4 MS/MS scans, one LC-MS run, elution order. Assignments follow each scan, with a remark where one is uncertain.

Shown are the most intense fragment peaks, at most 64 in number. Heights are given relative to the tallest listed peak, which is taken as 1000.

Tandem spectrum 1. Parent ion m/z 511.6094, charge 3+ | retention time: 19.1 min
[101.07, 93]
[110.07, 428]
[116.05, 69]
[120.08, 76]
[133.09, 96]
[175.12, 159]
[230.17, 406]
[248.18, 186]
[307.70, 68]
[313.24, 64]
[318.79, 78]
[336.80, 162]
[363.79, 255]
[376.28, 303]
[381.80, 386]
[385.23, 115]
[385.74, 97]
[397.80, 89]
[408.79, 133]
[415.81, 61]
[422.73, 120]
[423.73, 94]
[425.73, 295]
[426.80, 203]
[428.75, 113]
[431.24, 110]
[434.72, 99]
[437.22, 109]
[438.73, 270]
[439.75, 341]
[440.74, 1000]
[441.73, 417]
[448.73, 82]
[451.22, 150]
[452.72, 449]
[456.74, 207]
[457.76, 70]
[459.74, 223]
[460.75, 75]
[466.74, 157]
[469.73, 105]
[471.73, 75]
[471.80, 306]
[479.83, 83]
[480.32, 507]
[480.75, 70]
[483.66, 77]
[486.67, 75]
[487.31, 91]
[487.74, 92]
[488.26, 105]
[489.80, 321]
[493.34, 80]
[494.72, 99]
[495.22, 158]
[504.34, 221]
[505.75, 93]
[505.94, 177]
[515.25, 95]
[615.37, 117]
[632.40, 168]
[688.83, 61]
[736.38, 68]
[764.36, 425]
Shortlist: {"(tmt)-EEFEHQQK(tmt)": 0.65}
Explained peaks:
376.28	y1
504.34	y2
632.40	y3
385.23	y4++
488.26	b2
764.36	b4
451.22	b5++
515.25	b6++
487.31	y2-NH3
615.37	y3-NH3
440.74	y5-H2O++
505.94	prec-NH3+++
101.07	Imm-Q
110.07	Imm-H
120.08	Imm-F
230.17	whole tag

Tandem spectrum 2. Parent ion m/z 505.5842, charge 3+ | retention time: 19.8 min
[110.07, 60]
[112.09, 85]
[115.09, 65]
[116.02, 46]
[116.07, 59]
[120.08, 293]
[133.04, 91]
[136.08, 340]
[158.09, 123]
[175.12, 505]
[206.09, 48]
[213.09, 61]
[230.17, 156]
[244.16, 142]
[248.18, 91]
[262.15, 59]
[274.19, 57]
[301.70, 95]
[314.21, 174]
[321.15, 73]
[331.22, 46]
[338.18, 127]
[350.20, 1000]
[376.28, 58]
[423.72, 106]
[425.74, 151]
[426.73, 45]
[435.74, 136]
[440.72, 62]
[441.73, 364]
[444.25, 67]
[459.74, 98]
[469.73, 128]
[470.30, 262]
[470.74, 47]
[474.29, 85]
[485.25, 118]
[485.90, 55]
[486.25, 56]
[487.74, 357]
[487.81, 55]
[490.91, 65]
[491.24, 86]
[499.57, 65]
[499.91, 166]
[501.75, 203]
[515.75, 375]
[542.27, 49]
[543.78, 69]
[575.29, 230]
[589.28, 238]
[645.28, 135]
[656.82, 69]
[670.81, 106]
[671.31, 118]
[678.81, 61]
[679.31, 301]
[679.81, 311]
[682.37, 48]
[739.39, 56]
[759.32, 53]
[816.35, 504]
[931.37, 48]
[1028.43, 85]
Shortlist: {"(tmt)-TRPDGNC(cam)FYR": 0.99}
Elemental formula: C62[13C]4H100N19[15N]O19S
Calculated mass: 1513.7299 Da
Precursor error: +0.6 ppm
Explained peaks:
175.12	y1
338.18	y2
485.25	y3
645.28	y4
816.35	y6
931.37	y7
1028.43	y8
331.22	b1
244.16	b2++
350.20	b4++
435.74	b6++
515.75	b7++
589.28	b8++
670.81	b9++
158.09	y1-NH3
321.15	y2-NH3
470.30	b2-NH3
682.37	b4-NH3
739.39	b5-NH3
426.73	b6-H2O++
499.57	prec-H2O+++
499.91	prec-NH3+++
213.09	internal-PD
112.09	Imm-R-NH3
120.08	Imm-F
133.04	Imm-C(cam)
136.08	Imm-Y
230.17	whole tag
671.31	b9++ isotope

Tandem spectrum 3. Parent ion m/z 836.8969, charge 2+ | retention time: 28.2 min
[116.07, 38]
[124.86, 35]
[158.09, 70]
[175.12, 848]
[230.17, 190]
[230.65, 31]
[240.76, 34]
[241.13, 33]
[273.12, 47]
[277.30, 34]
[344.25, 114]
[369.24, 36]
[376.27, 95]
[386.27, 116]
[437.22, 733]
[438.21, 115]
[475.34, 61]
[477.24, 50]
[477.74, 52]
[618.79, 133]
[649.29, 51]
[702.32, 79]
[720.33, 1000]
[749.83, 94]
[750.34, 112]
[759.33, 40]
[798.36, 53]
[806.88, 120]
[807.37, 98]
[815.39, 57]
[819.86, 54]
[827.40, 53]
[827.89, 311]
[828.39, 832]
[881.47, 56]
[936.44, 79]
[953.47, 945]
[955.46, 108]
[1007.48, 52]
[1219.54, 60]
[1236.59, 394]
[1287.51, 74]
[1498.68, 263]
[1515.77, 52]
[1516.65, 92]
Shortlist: {"(tmt)-RYTMGDAPDFDR": 0.90}
Elemental formula: C69[13C]4H110N19[15N]O23S
Calculated mass: 1671.7878 Da
Precursor error: -5.1 ppm
Explained peaks:
175.12	y1
437.22	y3
649.29	y5
720.33	y6
1287.51	y11
386.27	b1
953.47	b6
477.24	b6++
1236.59	b9
618.79	b9++
1498.68	b11
749.83	b11++
158.09	y1-NH3
273.12	y2-NH3
702.32	y6-H2O
936.44	b6-NH3
1007.48	b7-NH3
1219.54	b9-NH3
827.89	prec-H2O++
828.39	prec-NH3++
230.17	whole tag
477.74	b6++ isotope
750.34	b11++ isotope

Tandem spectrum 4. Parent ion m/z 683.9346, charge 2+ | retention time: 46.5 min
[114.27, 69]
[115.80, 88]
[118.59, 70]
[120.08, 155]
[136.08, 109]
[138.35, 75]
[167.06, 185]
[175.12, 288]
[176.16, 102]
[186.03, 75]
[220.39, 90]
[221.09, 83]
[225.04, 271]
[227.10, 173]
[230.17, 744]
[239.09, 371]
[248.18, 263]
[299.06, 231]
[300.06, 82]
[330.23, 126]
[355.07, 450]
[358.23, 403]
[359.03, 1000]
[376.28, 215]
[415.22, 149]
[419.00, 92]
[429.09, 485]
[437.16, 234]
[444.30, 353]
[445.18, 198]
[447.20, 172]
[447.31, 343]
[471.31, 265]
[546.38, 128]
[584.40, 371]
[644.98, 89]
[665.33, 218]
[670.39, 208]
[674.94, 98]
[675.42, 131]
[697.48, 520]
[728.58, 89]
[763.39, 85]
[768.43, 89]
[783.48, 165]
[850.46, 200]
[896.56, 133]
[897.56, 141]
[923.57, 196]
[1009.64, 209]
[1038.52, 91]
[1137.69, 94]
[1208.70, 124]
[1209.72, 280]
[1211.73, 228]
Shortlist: {"(tmt)-QLLLPELGVR": 0.99}
Elemental formula: C60[13C]4H112N15[15N]O16
Calculated mass: 1365.8547 Da
Precursor error: -0.0 ppm
Explained peaks:
175.12	y1
444.30	y4
670.39	y6
783.48	y7
896.56	y8
1009.64	y9
358.23	b1
471.31	b2
584.40	b3
697.48	b4
923.57	b6
330.23	a1
674.94	prec-H2O++
675.42	prec-NH3++
230.17	whole tag
897.56	y8 isotope

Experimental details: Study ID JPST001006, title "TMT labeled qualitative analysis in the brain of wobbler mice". Source species: Mus musculus. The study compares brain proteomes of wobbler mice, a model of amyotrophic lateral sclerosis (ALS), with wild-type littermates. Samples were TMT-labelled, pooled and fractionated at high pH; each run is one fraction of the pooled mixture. Brain proteins digested, TMT-labelled, pooled, high-pH reversed-phase fractionated; LC-MS/MS on Q Exactive. Sample details: material: brain; tmt mix: wobbler and wild type; fraction: 5. The proteins had been digested by trypsin. Mass spectrometer: Q Exactive.